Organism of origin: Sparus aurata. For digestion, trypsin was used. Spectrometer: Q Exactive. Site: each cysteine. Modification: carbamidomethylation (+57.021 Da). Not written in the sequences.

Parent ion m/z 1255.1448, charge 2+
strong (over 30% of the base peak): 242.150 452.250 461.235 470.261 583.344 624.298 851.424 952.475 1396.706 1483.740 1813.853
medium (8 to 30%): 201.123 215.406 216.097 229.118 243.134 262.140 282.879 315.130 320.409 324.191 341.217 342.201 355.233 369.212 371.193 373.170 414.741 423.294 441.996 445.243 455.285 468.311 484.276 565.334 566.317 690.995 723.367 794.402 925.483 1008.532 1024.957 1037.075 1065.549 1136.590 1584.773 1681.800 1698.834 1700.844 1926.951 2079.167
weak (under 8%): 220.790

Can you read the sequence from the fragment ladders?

The precursor's neutral mass is 2508.275 Da, given m/z 1255.1448 and charge 2+.

The y series is read from the C-terminus and starts from water plus a proton (19.018):
y2 262.140: +243.122 = a gap that fits D + K, or R + S (order open)
y4 461.235: +199.095 = a gap that fits A + Q (order open)
y5 624.298: +163.063 = Y
y6 723.367: +99.069 = V
y7 794.402: +71.035 = A
y8 851.424: +57.022 = G
y9 952.475: +101.051 = T
y10 1065.549: +113.074 = L/I
y11 1136.590: +71.041 = A
y13 1396.706: +260.116 = a gap that fits L/I + M(+15.99), or P + Y (order open)
y14 1483.740: +87.034 = S
y15 1584.773: +101.033 = T
y16 1698.834: +114.061 = N
y17 1813.853: +115.019 = D
y18 1926.951: +113.098 = L/I
Mass difference, last y ion to MH+: 582.33 = a gap, not read here

b ladder, starting at 1.007 for a proton, read from the N-terminus:
b2 229.118: +228.111 = a gap that fits D + L/I, or E + V, or M + P (order open)
b3 342.201: +113.083 = L/I
b4 470.261: +128.060 = Q
b5 583.344: +113.083 = L/I

The steps fix [gap 228.111]LQLLDNTS[gap 260.116]ALTGAVY[gap 199.095][gap 243.122], where a mass stands for residues that they leave open. L is written for L/I.

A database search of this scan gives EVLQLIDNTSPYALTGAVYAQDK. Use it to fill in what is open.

EV accounts for the 228.111 gap (calc. 228.111).
PY accounts for the 260.116 gap (calc. 260.116).
AQ accounts for the 199.095 gap (calc. 199.096).
DK accounts for the 243.122 gap (calc. 243.122).
Calculated mass 2508.275 Da; observed 2508.275 Da.

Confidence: very high, 99%
Fragment ions: 201.123 a2, 216.097 internal NT, 229.118 b2, 242.150 internal LQ, 262.140 y2, 315.130 internal AQD, 324.191 b3-H2O, 341.217 internal VLQ, 342.201 b3, 355.233 internal LQL, 373.170 y3-NH3, 445.243 internal PYAL, 452.250 b4-H2O, 461.235 y4, 470.261 b4, 565.334 b5-H2O, 566.317 b5-NH3, 583.344 b5, 624.298 y5, 723.367 y6, 794.402 y7, 851.424 y8, 952.475 y9, 1008.532 b9-H2O, 1065.549 y10, 1136.590 y11, 1396.706 y13, 1483.740 y14, 1584.773 y15, 1681.800 y16-NH3, 1698.834 y16, 1813.853 y17, 1926.951 y18